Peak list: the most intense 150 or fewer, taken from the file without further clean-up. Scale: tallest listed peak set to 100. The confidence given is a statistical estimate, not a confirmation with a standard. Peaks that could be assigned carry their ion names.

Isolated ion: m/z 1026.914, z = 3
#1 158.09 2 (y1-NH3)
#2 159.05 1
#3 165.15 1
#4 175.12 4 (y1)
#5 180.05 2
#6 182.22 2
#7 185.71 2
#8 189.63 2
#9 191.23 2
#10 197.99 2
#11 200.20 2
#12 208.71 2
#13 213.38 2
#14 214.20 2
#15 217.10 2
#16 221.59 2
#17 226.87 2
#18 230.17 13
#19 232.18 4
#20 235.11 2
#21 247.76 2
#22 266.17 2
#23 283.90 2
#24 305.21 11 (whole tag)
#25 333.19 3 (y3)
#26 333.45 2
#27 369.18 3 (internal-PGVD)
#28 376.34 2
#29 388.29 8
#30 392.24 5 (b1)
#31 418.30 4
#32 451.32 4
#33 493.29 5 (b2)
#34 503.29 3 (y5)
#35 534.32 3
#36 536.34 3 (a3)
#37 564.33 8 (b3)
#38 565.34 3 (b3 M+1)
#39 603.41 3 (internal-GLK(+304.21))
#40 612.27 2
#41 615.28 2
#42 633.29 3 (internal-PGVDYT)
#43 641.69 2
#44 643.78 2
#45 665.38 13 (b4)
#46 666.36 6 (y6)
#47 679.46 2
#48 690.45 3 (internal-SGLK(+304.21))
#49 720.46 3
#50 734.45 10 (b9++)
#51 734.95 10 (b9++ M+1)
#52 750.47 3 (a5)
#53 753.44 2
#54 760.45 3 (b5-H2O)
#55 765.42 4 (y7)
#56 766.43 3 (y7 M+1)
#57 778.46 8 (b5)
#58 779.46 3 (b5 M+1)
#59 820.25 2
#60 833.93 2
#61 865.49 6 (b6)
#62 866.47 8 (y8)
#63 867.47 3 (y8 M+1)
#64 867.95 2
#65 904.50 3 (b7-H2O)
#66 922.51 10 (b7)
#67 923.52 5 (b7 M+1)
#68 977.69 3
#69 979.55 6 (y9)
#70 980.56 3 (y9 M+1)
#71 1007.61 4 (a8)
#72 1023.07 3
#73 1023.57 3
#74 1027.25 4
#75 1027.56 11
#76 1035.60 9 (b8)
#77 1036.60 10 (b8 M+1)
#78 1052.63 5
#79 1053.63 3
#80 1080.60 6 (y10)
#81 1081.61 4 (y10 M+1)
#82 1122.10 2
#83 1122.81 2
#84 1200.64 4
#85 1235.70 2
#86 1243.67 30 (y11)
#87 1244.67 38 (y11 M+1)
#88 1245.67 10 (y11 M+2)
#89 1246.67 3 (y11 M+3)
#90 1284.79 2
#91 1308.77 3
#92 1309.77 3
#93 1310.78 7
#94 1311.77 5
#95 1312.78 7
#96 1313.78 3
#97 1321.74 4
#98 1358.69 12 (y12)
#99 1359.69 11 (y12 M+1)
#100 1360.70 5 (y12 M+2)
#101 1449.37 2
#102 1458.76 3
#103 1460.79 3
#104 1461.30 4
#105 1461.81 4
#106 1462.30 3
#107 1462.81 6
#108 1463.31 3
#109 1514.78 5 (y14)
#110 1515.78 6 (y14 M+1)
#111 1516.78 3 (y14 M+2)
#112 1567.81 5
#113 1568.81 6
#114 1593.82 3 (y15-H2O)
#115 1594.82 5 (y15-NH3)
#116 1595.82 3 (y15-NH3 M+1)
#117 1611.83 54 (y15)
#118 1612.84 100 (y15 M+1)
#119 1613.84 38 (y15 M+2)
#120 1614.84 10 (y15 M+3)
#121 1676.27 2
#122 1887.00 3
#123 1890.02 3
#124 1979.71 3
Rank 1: (+304.21)-STATISGLK(+304.21)PGVDYTITVYAVTGR [almost certain, 99%]
Elemental formula: C126[13C]14H230N30[15N]4O42
Bond coverage: 20 of 23
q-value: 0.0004
Residues the ladder does not order: G11-V12, A20-V21, T22-G23

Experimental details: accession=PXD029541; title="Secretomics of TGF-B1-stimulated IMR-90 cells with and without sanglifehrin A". The sample comes from Homo sapiens. Protein cleavage by trypsin.